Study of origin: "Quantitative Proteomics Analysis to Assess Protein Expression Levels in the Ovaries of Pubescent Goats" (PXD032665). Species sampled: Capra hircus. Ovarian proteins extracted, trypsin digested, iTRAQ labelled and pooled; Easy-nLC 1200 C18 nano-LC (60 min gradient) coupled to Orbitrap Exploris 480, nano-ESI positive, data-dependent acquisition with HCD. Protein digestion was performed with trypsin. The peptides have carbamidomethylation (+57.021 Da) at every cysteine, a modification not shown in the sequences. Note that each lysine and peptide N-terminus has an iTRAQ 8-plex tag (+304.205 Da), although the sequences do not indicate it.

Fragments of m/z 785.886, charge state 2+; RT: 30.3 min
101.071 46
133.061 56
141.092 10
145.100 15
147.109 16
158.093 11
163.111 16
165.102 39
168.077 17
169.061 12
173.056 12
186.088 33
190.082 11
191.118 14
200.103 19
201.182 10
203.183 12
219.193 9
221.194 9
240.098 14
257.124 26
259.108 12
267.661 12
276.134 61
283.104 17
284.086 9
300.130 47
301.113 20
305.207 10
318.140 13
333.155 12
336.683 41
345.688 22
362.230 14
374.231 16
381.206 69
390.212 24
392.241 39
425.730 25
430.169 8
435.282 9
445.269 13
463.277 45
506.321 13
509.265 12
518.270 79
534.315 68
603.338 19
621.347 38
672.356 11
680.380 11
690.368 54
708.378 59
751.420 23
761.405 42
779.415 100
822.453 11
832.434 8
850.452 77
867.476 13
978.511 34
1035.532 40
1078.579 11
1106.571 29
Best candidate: SAASSAAQGAFQGN
ID confidence: firm
Modifications: only the fixed ones
Chemical formula: C58[13C]7H103N20[15N]O24
Calculated mass: 1569.7690 Da
Cleavages seen: 13 of 13
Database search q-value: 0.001
Order not fixed by the main ion series: none
Peak annotations:
133.061,y1
190.082,y2
318.140,y3
392.241,b1
463.277,b2
534.315,b3
621.347,b4
708.378,b5
779.415,b6
850.452,b7
978.511,b8
1035.532,b9
1106.571,b10
173.056,y2-NH3
300.130,y3-H2O
301.113,y3-NH3
445.269,b2-H2O
603.338,b4-H2O
690.368,b5-H2O
761.405,b6-H2O
832.434,b7-H2O
435.282,a2
506.321,a3
680.380,a5
751.420,a6
822.453,a7
1078.579,a10
158.093,internal-QG-CO
186.088,internal-QG
200.103,internal-AQ
257.124,internal-AQG
276.134,internal-FQ
333.155,internal-FQG
101.071,imm(Q)